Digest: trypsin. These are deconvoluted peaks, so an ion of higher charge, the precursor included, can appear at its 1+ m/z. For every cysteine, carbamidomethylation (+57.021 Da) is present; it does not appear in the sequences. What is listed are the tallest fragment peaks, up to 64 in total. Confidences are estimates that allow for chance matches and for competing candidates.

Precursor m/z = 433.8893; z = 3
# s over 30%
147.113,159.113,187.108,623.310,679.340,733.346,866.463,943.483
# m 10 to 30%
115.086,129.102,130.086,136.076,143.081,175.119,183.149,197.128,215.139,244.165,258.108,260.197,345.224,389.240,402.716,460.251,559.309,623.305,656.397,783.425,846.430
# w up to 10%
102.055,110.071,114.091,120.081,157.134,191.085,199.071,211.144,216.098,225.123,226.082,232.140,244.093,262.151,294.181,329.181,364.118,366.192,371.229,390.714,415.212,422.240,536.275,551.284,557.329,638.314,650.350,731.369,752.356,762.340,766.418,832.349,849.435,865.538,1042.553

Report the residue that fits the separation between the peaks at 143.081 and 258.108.
The residue matching the gap of 115.027 is aspartate (D), residue mass 115.027.

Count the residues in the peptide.
Length: 12 residues.

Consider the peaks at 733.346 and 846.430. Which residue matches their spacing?
Between the peaks lies a gap of 113.084, matching leucine or isoleucine (L/I), for which the residue mass is 113.084.

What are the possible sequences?
1. AADVPIGDEEKR: 0.99

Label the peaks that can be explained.
943.483	y8
733.346	y6
115.086	a2
258.108	b3
846.430	y7
175.119	y1
143.081	b2
102.055	imm. E
1042.553	y9

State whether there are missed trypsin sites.
1 altogether: after K11.

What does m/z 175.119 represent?
Peak m/z 175.119 -> y1: the last residue (R), charge 1+.

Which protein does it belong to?
Nuclear pore complex protein Nup136b (NbNup136b, W6JLY3), residues 161 to 172.